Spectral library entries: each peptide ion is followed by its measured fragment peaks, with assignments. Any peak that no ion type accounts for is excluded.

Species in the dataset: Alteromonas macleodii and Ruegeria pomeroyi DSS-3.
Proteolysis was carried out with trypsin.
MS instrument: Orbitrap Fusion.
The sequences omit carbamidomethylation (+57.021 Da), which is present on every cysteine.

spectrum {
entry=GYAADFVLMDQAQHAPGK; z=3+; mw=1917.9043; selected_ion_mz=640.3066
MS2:
186.123 -> 56 y_2-H2O+; 193.097 -> 1000 a_2+; 204.134 -> 74 y_2+; 221.092 -> 486 b_2+; 258.108 -> 171 internal AAD; 292.129 -> 196 b_3+
301.187 -> 422 y_3+; 334.139 -> 134 internal ADF; 362.171 -> 100 internal DFV; 372.223 -> 116 y_4+; 408.196 -> 45 internal AQHA; 433.209 -> 80 internal ADFV
509.282 -> 80 y_5+; 541.758 -> 53 y_10++; 598.296 -> 101 y_11++; 634.305 -> 83 prec-H2O+++; 637.344 -> 45 y_6+; 647.835 -> 42 y_12++
708.377 -> 51 y_7+; 836.439 -> 47 y_8+; 951.464 -> 123 y_9+; 1082.503 -> 181 y_10+; 1195.588 -> 142 y_11+
}
Certainty: high